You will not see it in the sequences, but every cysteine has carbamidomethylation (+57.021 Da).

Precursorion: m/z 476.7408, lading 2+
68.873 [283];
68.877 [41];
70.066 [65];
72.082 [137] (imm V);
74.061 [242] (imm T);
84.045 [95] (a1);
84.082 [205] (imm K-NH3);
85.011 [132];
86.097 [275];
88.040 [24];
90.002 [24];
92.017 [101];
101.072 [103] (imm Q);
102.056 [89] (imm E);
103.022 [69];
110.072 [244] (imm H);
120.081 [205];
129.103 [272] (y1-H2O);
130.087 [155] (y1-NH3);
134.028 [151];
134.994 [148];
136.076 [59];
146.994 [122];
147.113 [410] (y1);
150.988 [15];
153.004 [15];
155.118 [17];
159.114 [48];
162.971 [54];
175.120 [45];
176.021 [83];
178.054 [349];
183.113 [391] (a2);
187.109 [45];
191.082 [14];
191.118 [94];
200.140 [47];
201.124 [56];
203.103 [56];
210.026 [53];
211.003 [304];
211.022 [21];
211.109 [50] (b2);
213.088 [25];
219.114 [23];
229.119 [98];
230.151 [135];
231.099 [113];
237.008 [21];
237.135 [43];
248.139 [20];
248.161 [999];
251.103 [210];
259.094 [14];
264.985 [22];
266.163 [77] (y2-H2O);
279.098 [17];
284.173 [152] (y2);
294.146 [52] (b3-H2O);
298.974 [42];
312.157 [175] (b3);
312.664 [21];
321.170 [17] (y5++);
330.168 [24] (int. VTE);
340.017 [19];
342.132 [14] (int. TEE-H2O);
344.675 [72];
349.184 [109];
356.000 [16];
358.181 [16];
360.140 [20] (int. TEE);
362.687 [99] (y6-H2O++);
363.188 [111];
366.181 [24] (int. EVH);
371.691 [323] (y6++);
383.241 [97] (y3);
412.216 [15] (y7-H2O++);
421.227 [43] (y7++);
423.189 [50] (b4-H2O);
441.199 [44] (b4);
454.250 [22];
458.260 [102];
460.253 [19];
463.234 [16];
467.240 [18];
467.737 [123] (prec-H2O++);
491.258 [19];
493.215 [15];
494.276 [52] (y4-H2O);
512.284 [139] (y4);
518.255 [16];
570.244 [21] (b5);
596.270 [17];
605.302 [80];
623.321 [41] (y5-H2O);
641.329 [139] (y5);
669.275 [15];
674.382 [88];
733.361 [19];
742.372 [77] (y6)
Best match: [Gln->pyro-Glu]-QVTEEVHK - firm, 99%
Precursor error: +0.9 ppm | Explained intensity: 43% | Bond coverage: 7 of 7 | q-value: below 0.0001

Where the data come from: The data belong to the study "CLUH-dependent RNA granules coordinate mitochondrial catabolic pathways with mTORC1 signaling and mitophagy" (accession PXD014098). In terms of species, the sample is from Mus musculus. Experimental condition: material: primary hepatocytes; genotype: liver-specific Cluh knockout. Protease used: trypsin. The measurements used Q Exactive as the mass spectrometer and HCD for fragmentation.